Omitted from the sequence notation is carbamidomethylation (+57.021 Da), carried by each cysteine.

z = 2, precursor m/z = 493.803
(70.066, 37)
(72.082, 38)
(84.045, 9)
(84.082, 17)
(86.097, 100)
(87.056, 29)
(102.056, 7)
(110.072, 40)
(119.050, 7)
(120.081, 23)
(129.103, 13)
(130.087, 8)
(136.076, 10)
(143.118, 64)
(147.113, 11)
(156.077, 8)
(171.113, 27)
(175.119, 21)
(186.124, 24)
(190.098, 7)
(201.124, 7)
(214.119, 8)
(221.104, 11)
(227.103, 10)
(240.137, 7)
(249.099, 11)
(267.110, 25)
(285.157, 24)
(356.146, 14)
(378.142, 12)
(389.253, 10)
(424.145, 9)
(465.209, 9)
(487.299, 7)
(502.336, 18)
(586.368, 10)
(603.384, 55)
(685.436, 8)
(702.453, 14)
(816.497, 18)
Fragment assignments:
86.097 Imm-L/I
143.118 a2
603.384 y5
72.082 Imm-V
87.056 Imm-N
171.113 b2
285.157 b3
186.124 int(NV-CO)
175.119 y1
502.336 y4
816.497 y7
702.453 y6
389.253 y3
214.119 int(NV)
201.124 int(VT)
Best match: GLNVTLTIR [0.99]
Modified residues: none
Calculated monoisotopic mass: 985.5920 Da
Bond coverage: 6 of 8
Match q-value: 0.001
Termini: one end was not made by the enzyme

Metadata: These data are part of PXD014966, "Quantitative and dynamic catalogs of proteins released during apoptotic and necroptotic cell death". This sample is of Homo sapiens origin. Conditions of this sample: time: 3 h; method: label-free. Peptides were generated by digestion with trypsin. Method used for fragmentation: HCD.